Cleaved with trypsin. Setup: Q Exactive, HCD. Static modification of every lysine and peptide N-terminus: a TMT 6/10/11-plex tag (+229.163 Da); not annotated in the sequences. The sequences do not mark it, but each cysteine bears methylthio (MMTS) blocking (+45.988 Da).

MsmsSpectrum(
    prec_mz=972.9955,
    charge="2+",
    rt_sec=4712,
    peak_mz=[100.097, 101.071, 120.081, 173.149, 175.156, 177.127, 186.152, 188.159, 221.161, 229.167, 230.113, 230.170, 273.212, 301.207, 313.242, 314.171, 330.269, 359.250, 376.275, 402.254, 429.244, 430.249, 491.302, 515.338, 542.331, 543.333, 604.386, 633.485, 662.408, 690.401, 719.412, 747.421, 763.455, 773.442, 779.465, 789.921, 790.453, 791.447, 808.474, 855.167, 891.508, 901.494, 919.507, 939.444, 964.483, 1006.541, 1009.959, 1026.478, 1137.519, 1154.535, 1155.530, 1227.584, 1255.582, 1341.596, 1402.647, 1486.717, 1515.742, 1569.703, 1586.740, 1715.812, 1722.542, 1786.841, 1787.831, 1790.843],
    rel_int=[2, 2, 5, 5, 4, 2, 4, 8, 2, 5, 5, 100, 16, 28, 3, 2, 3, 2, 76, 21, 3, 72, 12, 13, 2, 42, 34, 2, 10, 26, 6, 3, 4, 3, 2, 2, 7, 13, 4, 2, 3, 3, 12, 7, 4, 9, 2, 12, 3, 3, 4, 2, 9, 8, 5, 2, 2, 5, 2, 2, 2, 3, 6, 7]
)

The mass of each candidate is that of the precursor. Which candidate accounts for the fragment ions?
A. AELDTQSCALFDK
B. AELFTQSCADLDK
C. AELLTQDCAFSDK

Candidate B. Ion matches (b and y): 8 for A, 21 for B and 8 for C.

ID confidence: confident, 99%
Assignments: 376.275 -> y1 | 491.302 -> y2 | 604.386 -> y3 | 719.412 -> y4 | 790.453 -> y5 | 939.444 -> y6 | 1026.478 -> y7 | 1154.535 -> y8 | 1255.582 -> y9 | 1402.647 -> y10 | 1515.742 -> y11 | 301.207 -> b1 | 430.249 -> b2 | 543.333 -> b3 | 690.401 -> b4 | 791.447 -> b5 | 919.507 -> b6 | 1006.541 -> b7 | 1155.530 -> b8 | 1341.596 -> b10 | 1569.703 -> b12 | 359.250 -> y1-NH3 | 773.442 -> b5-H2O | 901.494 -> b6-H2O | 1137.519 -> b8-H2O | 273.212 -> a1 | 402.254 -> a2 | 515.338 -> a3 | 662.408 -> a4 | 763.455 -> a5 | 891.508 -> a6 | 964.483 -> p-NH3^2 | 230.113 -> int. TQ | 101.071 -> imm(Q) | 120.081 -> imm(F) | 230.170 -> cleaved tag